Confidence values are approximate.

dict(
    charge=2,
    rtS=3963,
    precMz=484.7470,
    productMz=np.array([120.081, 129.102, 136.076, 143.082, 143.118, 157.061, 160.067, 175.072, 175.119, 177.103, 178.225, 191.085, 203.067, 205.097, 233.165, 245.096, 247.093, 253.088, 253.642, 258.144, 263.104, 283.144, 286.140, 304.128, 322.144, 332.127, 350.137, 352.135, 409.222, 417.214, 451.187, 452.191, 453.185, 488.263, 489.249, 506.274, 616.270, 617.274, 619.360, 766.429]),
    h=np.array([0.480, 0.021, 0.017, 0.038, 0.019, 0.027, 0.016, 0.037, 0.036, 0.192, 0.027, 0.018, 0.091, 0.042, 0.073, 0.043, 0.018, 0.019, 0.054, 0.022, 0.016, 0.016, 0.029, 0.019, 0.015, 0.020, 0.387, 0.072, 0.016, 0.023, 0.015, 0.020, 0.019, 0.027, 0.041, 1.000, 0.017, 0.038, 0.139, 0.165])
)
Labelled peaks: 506.274 [y4] | 120.081 [F immonium] | 350.137 [b3] | 766.429 [y6] | 619.360 [y5] | 203.067 [b2] | 253.642 [y4^2] | 489.249 [y4-17] | 175.072 [a2] | 175.119 [y1] | 488.263 [y4-18] | 332.127 [b3-18] | 263.104 [internal-DF] | 409.222 [y3] | 322.144 [a3]
Best match: SDFIPSFR
Certainty: 99%
Modified residues: none | Molecular formula: C45H65N11O13 | Calculated mass: 967.4763 Da | Mass error: +3.2 ppm | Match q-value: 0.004 | Source protein: Complement C3 (C3, Q2UVX4) | Location: 521-528 | Protein's organism: Bos taurus

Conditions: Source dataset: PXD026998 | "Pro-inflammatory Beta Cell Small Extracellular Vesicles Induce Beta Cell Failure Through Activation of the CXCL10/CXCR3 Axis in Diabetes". The sample is from Mus musculus. Peptides were produced with trypsin as the protease. Measured on Orbitrap Fusion Lumos (HCD).